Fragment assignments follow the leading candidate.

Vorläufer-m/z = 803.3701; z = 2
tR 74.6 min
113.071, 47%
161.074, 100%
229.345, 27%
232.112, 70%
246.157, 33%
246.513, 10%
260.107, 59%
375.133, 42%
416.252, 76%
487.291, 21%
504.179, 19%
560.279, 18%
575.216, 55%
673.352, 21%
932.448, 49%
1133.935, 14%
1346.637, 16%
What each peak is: y4 416.252, y5 +A 487.291, y7 +GE 673.352, y9 +C[Carbamidomethyl]V 932.448, y13 1346.637, b2 +[Carbamidomethyl]-MA 260.107, b3 +D 375.133, b4 +E 504.179, b5 +A 575.216, a1 161.074, a2 232.112
Candidate: [Carbamidomethyl]-MADEAVC[Carbamidomethyl]VGEAPTAK (confidence 35%)

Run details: Sample origin: Caenorhabditis elegans. Young adult worms sonicated in PTS buffer; biotinylated proteins enriched on streptavidin agarose; reduced, alkylated, trypsin digested, detergent removed, C18 desalted. Recorded for this sample: material: whole animals, neuronal proteins labelled by TurboID; genotype: pkc-1(nj3) loss of function; pan-neuronal TurboID; time: young adult; extract: streptavidin-enriched proteins, total peptides. The digestion used trypsin. MS instrument: Q Exactive HF | fragmentation: HCD.